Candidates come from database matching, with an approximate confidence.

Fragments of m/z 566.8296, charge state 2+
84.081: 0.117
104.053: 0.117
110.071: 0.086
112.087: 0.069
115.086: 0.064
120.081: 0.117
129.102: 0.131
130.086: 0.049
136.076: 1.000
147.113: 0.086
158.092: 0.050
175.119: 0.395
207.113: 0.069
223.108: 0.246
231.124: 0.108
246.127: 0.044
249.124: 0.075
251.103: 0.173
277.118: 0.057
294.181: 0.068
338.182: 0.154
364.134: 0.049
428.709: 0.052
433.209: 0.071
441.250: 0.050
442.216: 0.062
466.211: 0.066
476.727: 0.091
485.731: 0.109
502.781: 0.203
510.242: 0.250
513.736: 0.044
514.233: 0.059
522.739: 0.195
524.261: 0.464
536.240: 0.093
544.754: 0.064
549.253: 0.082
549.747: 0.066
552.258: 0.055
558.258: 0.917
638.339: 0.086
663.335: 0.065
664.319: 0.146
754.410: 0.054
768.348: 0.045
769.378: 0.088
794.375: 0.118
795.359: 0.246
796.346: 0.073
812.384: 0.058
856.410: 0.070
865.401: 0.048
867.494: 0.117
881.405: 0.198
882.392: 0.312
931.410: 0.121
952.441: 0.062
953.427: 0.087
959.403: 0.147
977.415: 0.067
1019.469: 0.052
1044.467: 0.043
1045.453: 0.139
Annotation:
y1	147.11
y2	294.18
y3	441.25
y6	754.41
y7	867.49
y8++	502.78
y1-H2O	129.10
y1-NH3	130.09
imm K-NH3	84.08
imm H	110.07
imm F	120.08
Candidate peptides:
- KHLDVVFFK | 0.90
Molecular formula: C56H85N13O12
Calculated monoisotopic mass: 1131.6441 Da
Precursor mass error: +0.5 ppm
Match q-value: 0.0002
Protein: Thioredoxin H3 (TRX3, Q42403)
Taxon: Arabidopsis thaliana
Observed mass: 1131.645 Da

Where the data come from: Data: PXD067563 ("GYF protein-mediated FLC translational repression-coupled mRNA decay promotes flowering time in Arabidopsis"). The sample was taken from Arabidopsis thaliana. Experimental condition: material: seedlings; time: 1 week old; genotype: wild type; treatment: GFP-Trap pull-down; extract: GFP-Trap immunoprecipitate, on-bead digest. Digestion of the proteins employed trypsin. Instrument: Orbitrap Eclipse, HCD.